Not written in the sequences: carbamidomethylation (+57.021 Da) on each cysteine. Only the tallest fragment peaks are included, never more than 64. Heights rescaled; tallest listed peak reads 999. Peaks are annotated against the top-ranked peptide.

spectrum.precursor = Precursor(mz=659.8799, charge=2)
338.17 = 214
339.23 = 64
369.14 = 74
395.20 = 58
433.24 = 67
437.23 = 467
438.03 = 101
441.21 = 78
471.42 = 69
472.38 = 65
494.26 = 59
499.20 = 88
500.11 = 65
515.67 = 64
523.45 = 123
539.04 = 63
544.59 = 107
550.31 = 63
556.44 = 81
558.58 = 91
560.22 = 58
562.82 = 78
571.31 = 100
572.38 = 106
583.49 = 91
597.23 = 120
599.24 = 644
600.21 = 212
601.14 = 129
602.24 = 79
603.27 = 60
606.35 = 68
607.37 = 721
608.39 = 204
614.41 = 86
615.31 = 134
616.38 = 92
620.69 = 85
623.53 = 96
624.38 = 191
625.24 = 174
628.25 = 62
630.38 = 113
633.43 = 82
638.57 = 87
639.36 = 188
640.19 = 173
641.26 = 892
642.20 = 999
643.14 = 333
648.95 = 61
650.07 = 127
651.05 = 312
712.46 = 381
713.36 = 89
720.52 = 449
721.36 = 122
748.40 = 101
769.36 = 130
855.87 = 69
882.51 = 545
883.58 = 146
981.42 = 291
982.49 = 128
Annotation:
- y2, 338.17
- y3, 437.23
- y4, 550.31
- y5, 607.37
- y6, 720.52
- b5, 599.24
- b6, 712.46
- b7, 769.36
- b8, 882.51
- b9, 981.42
- prec-H2O 2+, 651.05
- y3 isotope, 438.03
- b5 isotope, 600.21
- y5 isotope, 608.39
- b6 isotope, 713.36
- y6 isotope, 721.36
- b8 isotope, 883.58
- b9 isotope, 982.49
Proposed peptide: [Gln->pyro-Glu]-QFLNILGIVYR
Confidence: almost certain, 99%
Modified residues: cyclisation to pyroglutamate on the N-terminus
Chemical formula: C64H99N15O15
Calculated monoisotopic mass: 1317.7445 Da
Error: +0.6 ppm
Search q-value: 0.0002
Source protein: Alpha-1,4 glucan phosphorylase (KP509_11G073600, A0A8T2TR40)
Taxon: Ceratopteris richardii
Observed mass: 1317.745 Da
Stretches of unproven order: Q1-I5, Y10-R11

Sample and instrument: The biological material was derived from Ceratopteris richardii. Experimental condition: run type: fraction series; material: frond extract; extract: native extract, size exclusion chromatography. Proteolysis was carried out with trypsin. The mass spectrometer was Orbitrap Fusion. Fragment m/z values are accurate only to about 0.5.